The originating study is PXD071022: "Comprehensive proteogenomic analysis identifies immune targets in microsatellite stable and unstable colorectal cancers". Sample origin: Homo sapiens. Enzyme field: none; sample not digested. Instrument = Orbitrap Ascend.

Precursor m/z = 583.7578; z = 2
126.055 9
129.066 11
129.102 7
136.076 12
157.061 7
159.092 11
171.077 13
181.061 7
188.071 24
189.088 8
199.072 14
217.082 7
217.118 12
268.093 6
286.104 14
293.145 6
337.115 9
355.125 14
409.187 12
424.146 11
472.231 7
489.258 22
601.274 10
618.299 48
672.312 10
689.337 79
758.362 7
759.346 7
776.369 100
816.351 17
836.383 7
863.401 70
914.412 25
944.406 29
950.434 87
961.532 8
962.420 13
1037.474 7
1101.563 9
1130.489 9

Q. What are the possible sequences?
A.
1) ESSSSAERQW - 0.99

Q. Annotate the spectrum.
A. 776.37: y6, 950.43: y8, 689.34: y5, 863.40: y7, 618.30: y4, 944.41: b9-H2O, 489.26: y3, 816.35: b8-H2O, 199.07: b2-H2O, 286.10: b3-H2O, 962.42: b9, 159.09: W immonium, 601.27: y4-NH3, 672.31: y5-NH3, 189.09: a2, 217.08: b2, 1037.47: y9, 472.23: y3-NH3, 759.35: y6-NH3, 758.36: y6-H2O

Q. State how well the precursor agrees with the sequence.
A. A theoretical m/z of 583.7573 puts the error at +0.9 ppm.

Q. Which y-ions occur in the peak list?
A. y3, y4, y5, y6, y7, y8 and y9.

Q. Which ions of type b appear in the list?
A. b2 and b9.

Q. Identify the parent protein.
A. Tensin-3 (TNS3, Q68CZ2), residues 940 to 949.